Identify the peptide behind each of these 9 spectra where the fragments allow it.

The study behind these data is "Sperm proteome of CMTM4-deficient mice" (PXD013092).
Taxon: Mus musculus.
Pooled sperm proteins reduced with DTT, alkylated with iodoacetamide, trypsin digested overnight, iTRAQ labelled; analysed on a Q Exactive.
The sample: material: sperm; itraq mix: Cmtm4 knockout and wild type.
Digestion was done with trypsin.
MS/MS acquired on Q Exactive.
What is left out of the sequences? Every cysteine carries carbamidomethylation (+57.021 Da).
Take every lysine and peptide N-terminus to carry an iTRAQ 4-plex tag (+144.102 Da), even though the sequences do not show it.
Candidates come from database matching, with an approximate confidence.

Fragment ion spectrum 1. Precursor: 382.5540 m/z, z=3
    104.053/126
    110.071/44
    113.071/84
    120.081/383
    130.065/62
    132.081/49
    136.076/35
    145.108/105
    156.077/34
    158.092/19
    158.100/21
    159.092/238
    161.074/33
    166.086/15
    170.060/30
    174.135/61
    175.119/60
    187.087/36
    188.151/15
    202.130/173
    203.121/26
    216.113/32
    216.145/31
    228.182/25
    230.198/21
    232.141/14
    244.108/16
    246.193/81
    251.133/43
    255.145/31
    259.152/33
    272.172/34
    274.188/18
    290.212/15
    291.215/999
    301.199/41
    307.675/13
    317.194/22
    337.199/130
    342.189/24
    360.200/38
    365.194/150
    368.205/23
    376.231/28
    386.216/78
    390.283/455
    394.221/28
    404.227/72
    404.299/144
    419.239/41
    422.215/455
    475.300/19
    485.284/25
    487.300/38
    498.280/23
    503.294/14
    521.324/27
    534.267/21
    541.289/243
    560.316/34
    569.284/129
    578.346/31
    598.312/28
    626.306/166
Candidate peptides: none found
Measured neutral mass: 1144.640 Da

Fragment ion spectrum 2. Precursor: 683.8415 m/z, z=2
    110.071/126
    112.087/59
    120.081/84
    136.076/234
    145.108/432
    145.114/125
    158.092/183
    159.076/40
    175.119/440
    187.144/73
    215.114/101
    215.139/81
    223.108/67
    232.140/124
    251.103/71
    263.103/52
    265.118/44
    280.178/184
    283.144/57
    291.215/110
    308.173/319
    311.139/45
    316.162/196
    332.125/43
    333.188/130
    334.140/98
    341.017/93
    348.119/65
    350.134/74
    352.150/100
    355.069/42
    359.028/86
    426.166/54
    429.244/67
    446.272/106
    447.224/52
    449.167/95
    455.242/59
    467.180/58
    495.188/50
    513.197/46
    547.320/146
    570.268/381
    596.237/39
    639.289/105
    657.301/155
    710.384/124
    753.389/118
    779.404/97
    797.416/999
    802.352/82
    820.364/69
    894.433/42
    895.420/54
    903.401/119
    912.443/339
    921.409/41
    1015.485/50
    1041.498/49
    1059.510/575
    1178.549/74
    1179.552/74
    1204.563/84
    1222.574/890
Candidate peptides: no confident match
Measured neutral mass: 1365.668 Da

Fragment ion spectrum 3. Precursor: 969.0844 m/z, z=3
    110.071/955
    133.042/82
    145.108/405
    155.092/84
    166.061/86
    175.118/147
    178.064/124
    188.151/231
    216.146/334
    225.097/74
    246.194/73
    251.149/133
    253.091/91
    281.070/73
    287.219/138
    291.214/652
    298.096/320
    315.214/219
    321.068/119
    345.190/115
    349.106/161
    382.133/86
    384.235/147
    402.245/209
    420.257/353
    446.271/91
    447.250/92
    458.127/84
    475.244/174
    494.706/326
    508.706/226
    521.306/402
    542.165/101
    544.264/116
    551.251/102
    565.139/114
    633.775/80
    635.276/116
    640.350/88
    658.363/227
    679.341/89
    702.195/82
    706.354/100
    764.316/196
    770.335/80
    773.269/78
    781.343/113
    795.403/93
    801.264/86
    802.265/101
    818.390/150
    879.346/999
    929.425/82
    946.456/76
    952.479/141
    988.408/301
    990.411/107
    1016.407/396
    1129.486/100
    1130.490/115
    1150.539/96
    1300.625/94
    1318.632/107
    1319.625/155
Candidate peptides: not identified
Measured neutral mass: 2904.231 Da

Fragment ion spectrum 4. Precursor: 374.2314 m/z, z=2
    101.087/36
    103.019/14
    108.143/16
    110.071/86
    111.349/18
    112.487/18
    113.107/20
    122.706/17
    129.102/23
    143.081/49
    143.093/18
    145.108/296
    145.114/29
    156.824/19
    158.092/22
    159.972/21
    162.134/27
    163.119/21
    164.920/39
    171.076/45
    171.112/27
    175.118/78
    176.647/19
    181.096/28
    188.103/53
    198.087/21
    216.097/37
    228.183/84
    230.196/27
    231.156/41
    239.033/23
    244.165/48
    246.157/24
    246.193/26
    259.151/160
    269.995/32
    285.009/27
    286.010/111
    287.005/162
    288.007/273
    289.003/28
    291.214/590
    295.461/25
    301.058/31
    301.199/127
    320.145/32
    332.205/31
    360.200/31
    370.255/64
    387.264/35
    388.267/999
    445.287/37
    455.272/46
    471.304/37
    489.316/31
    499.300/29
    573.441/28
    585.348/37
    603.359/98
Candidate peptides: no confident match
Measured neutral mass: 746.448 Da

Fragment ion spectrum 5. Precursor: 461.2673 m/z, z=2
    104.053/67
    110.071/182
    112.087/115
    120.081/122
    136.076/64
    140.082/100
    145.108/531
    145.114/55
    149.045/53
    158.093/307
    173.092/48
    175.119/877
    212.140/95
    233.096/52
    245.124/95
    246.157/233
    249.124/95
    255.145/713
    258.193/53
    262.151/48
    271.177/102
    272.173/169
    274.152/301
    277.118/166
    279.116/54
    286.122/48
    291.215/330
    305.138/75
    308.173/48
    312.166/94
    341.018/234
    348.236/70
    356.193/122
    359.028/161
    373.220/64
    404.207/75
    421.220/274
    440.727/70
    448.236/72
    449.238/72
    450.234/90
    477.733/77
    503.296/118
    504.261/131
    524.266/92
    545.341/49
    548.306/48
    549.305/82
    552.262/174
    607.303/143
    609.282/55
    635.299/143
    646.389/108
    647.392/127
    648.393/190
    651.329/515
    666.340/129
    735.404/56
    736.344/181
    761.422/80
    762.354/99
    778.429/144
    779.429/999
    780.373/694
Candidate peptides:
* MTAVISR (40%)
* MTAVLSR (40%)
* something unlisted (20%)
Mass alone cannot separate the I and L versions.
Measured neutral mass: 920.520 Da
Peak labels, assuming the first:
    104.053/67 "immonium M"
    110.071/182 "n/a"
    112.087/115 "immonium R-NH3"
    120.081/122 "n/a"
    136.076/64 "n/a"
    140.082/100 "n/a"
    145.108/531 "cleaved tag"
    145.114/55 "n/a"
    149.045/53 "n/a"
    158.093/307 "y1-NH3"
    173.092/48 "n/a"
    175.119/877 "y1"
    212.140/95 "n/a"
    233.096/52 "n/a"
    245.124/95 "y2-NH3"
    246.157/233 "n/a"
    249.124/95 "n/a"
    255.145/713 "n/a"
    258.193/53 "n/a"
    262.151/48 "y2"
    271.177/102 "n/a"
    272.173/169 "n/a"
    274.152/301 "n/a"
    277.118/166 "n/a"
    279.116/54 "n/a"
    286.122/48 "n/a"
    291.215/330 "n/a"
    305.138/75 "n/a"
    308.173/48 "n/a"
    312.166/94 "n/a"
    341.018/234 "n/a"
    348.236/70 "n/a"
    356.193/122 "n/a"
    359.028/161 "n/a"
    373.220/64 "n/a"
    404.207/75 "n/a"
    421.220/274 "n/a"
    440.727/70 "n/a"
    448.236/72 "b3"
    449.238/72 "n/a"
    450.234/90 "n/a"
    477.733/77 "n/a"
    503.296/118 "n/a"
    504.261/131 "n/a"
    524.266/92 "n/a"
    545.341/49 "y5"
    548.306/48 "n/a"
    549.305/82 "n/a"
    552.262/174 "n/a"
    607.303/143 "n/a"
    609.282/55 "n/a"
    635.299/143 "n/a"
    646.389/108 "y6"
    647.392/127 "n/a"
    648.393/190 "n/a"
    651.329/515 "n/a"
    666.340/129 "n/a"
    735.404/56 "n/a"
    736.344/181 "n/a"
    761.422/80 "n/a"
    762.354/99 "n/a"
    778.429/144 "n/a"
    779.429/999 "n/a"
    780.373/694 "n/a"

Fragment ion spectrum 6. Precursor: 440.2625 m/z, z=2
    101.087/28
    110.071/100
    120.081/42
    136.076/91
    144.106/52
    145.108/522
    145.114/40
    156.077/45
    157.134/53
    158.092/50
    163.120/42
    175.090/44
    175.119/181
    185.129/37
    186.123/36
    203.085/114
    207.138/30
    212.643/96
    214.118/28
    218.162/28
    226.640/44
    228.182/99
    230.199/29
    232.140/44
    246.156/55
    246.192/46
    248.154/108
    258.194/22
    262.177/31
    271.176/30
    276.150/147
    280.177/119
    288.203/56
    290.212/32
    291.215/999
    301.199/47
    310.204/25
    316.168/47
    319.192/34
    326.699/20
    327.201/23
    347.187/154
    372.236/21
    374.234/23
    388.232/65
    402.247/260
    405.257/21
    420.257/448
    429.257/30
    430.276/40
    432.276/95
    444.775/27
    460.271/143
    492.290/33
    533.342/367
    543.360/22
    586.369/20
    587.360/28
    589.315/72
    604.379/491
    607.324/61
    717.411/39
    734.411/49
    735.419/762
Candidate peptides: unassigned
Measured neutral mass: 878.510 Da

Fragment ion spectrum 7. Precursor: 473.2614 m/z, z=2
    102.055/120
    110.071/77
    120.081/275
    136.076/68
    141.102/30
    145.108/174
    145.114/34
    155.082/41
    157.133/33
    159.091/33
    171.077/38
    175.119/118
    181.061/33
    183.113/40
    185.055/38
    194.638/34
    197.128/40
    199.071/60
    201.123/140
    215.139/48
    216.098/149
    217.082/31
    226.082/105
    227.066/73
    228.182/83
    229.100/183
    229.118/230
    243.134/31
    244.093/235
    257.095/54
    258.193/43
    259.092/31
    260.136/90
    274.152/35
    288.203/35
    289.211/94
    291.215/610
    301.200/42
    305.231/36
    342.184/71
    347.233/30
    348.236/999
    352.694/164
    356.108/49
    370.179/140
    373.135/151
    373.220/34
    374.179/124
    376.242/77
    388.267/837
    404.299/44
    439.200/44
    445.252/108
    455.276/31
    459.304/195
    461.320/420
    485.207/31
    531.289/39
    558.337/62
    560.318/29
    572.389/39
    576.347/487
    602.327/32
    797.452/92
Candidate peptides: no reliable match
Measured neutral mass: 944.508 Da

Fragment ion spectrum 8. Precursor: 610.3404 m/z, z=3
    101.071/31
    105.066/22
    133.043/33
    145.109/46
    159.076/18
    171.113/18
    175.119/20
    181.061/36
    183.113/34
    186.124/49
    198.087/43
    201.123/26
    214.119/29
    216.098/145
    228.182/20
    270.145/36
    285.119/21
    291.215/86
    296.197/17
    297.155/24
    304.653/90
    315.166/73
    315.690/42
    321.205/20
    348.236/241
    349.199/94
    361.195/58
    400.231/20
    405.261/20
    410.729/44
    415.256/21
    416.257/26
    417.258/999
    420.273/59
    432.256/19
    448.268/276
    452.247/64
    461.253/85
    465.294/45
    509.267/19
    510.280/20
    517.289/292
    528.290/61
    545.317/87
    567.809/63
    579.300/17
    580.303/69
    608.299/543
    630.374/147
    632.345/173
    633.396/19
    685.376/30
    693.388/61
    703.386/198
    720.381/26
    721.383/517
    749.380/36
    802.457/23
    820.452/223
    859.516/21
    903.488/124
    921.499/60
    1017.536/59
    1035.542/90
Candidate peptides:
* GFPFVQTFLEDIK (30%)
* GFPFQVTFLEDIK (10%)
* something unlisted (60%)
The peaks leave doubt about the order of one residue pair.
Measured neutral mass: 1827.999 Da
Peak labels, assuming the first:
    101.071/31 "immonium Q"
    105.066/22 "n/a"
    133.043/33 "n/a"
    145.109/46 "cleaved tag"
    159.076/18 "n/a"
    171.113/18 "n/a"
    175.119/20 "n/a"
    181.061/36 "n/a"
    183.113/34 "n/a"
    186.124/49 "n/a"
    198.087/43 "n/a"
    201.123/26 "n/a"
    214.119/29 "n/a"
    216.098/145 "n/a"
    228.182/20 "n/a"
    270.145/36 "n/a"
    285.119/21 "n/a"
    291.215/86 "y1"
    296.197/17 "n/a"
    297.155/24 "n/a"
    304.653/90 "n/a"
    315.166/73 "n/a"
    315.690/42 "n/a"
    321.205/20 "a2"
    348.236/241 "n/a"
    349.199/94 "b2"
    361.195/58 "n/a"
    400.231/20 "n/a"
    405.261/20 "n/a"
    410.729/44 "n/a"
    415.256/21 "n/a"
    416.257/26 "n/a"
    417.258/999 "n/a"
    420.273/59 "n/a"
    432.256/19 "n/a"
    448.268/276 "n/a"
    452.247/64 "n/a"
    461.253/85 "n/a"
    465.294/45 "n/a"
    509.267/19 "n/a"
    510.280/20 "n/a"
    517.289/292 "n/a"
    528.290/61 "n/a"
    545.317/87 "n/a"
    567.809/63 "n/a"
    579.300/17 "n/a"
    580.303/69 "n/a"
    608.299/543 "n/a"
    630.374/147 "n/a"
    632.345/173 "n/a"
    633.396/19 "n/a"
    685.376/30 "n/a"
    693.388/61 "n/a"
    703.386/198 "n/a"
    720.381/26 "n/a"
    721.383/517 "n/a"
    749.380/36 "n/a"
    802.457/23 "n/a"
    820.452/223 "b6"
    859.516/21 "n/a"
    903.488/124 "b7-H2O"
    921.499/60 "b7"
    1017.536/59 "n/a"
    1035.542/90 "n/a"

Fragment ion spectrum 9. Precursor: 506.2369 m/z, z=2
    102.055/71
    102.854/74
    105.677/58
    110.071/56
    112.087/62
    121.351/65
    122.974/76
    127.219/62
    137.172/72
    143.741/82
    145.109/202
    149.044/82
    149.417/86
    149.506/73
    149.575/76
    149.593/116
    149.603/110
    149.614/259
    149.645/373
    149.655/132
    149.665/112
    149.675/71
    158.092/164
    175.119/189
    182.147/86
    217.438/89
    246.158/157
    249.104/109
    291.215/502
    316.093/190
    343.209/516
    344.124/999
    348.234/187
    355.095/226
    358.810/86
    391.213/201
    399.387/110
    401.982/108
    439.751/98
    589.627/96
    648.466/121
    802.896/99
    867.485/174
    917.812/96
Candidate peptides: no confident match
Measured neutral mass: 1010.459 Da